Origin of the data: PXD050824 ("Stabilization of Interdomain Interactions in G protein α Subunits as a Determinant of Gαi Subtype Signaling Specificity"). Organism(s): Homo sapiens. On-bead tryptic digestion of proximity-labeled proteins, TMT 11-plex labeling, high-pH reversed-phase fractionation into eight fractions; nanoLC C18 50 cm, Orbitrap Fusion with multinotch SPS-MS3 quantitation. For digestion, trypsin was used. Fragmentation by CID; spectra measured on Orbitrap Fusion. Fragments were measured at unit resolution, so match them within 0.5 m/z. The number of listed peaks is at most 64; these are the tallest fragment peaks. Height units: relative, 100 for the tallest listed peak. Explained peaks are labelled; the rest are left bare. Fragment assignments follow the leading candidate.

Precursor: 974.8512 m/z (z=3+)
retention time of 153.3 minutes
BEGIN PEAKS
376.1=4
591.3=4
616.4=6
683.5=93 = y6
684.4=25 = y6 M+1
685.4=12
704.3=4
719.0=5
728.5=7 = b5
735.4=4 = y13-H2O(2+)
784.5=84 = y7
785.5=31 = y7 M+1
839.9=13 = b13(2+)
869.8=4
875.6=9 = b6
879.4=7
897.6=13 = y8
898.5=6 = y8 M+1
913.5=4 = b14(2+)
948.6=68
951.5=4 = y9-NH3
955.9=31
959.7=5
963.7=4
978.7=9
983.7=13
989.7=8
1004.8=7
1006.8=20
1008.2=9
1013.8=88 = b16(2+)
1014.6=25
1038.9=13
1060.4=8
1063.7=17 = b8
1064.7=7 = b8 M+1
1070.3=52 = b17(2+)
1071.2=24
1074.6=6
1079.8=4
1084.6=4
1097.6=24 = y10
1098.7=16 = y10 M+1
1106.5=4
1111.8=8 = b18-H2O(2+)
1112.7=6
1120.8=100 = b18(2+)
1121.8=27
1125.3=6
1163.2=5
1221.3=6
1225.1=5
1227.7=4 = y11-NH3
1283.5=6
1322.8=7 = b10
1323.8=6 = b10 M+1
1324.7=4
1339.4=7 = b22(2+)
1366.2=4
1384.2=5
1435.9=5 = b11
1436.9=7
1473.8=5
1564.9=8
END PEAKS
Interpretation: [TMT6plex]-ILGNTFGMC[Carbamidomethyl]VLQDFEALTPNLLAR
Assignment confidence: probable, 90%
Modifications: a TMT 6/10/11-plex tag on the N-terminus and carbamidomethylation on C9
Molecular formula: C128[13C]4H213N32[15N]O37S2
Monoisotopic mass: 2921.5346 Da
Mass error: -1.0 ppm
Cleavages seen: 11 of 23
Precursor neutral mass: 2921.532 Da
Stretches of unproven order: I1-T5, G7-M8, C9-V10, Q12-D13, E15-A16, P19-L22, A23-R24